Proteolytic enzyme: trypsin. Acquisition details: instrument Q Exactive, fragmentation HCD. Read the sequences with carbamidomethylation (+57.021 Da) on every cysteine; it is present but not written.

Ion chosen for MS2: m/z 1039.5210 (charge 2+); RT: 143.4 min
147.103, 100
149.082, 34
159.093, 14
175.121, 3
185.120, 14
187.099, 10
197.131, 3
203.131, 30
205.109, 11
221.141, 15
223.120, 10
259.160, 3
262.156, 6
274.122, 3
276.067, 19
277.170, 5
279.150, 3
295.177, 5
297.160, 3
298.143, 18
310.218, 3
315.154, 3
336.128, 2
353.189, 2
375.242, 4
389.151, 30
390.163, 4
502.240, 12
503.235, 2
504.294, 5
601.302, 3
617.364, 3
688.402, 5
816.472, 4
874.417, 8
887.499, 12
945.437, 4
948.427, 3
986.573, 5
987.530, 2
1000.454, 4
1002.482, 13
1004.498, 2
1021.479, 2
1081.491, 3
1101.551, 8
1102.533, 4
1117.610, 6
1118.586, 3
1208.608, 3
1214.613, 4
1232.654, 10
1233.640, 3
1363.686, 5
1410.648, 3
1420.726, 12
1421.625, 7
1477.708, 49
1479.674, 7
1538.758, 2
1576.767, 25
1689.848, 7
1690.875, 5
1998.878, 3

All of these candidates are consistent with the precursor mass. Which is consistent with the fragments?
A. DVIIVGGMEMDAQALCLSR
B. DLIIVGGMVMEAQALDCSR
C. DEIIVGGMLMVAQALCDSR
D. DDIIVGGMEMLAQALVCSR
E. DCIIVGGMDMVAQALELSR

Best fit: E

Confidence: very strong, 99%
Identified fragments:
y1	175.12
y2	262.16
y3	375.24
y5	617.36
y6	688.40
y7	816.47
y8	887.50
y9	986.57
y10	1117.61
y11	1232.65
y12	1363.69
y13	1420.73
y14	1477.71
y15	1576.77
y16	1689.85
b2	276.07
b3	389.15
b4	502.24
b5	601.30
y11-18	1214.61